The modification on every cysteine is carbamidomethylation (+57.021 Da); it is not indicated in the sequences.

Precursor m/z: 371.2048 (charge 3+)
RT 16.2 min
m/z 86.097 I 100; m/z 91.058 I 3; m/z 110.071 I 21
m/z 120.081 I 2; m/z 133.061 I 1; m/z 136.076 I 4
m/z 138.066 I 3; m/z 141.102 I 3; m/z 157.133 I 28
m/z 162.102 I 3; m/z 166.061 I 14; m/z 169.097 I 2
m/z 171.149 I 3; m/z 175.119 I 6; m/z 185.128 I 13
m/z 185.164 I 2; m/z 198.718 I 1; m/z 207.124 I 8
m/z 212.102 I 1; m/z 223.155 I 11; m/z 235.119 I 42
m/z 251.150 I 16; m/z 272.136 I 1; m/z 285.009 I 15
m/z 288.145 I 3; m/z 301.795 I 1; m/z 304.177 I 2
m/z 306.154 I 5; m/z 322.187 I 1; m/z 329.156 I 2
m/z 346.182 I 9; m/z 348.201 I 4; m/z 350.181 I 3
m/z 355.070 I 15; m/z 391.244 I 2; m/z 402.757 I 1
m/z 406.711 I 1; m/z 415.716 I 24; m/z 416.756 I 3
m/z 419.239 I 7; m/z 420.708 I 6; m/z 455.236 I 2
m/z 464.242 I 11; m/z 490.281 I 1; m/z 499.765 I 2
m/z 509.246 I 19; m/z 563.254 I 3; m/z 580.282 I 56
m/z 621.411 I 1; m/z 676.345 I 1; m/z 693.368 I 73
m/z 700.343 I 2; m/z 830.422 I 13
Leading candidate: IAPHLAYGNR, probability 99%
Formula: C50H78N16O13
Calculated monoisotopic mass: 1110.5934 Da
Share of listed intensity explained: 84%
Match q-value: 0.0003
Protein's organism: Sordaria macrospora
Cleavage: one end was not made by the enzyme
Order taken from the database: G8-N9
Identified fragments:
imm L/I: 86.10
y6: 693.37
y5: 580.28
internal PH: 235.12
a2: 157.13
y7^2+: 415.72
imm H: 110.07
y4: 509.25
internal HL: 251.15
b2: 185.13
y7: 830.42
internal HL-CO: 223.16
y8^2+: 464.24
y3: 346.18
internal PH-CO: 207.12
b4: 419.24
y1: 175.12
internal APH: 306.15
imm Y: 136.08
internal PHL: 348.20
internal AP-CO: 141.10
y5-NH3: 563.25
internal AP: 169.10
y9^2+: 499.77
a4: 391.24
y3-NH3: 329.16
y6-NH3: 676.35
internal HLA: 322.19
y2-NH3: 272.14

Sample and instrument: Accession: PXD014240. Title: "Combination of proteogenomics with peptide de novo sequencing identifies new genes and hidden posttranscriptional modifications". Sample origin: Sordaria macrospora. The sample: strain: R19027 (wild type); genotype: wild type; genome: PRJNA391581; material: mycelium; time: 7 days; medium: BMM liquid medium; method: trypsin digestion, pH 8. Protease used: trypsin.